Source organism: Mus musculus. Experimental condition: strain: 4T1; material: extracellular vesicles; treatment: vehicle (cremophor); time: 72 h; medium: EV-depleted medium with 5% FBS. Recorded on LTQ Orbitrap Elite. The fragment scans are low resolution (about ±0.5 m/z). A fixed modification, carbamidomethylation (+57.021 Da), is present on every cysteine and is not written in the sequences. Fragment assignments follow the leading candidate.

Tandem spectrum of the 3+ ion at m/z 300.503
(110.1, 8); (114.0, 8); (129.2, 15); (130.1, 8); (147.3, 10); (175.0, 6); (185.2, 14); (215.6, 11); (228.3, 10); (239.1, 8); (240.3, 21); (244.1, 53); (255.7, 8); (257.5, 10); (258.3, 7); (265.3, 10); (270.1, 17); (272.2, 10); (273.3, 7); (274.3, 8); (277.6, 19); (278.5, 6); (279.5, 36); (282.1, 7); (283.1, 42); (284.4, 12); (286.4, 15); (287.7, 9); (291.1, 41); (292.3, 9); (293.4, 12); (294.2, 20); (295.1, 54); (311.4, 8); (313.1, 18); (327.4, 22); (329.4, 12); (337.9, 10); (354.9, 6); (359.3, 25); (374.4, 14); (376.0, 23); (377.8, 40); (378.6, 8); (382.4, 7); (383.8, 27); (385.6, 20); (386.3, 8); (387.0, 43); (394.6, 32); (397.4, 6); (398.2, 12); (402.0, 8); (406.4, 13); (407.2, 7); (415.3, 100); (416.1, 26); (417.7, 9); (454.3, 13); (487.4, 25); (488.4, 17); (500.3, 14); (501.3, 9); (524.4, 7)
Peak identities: no assignments
Possible peptides: unknown
Observed mass: 898.487 Da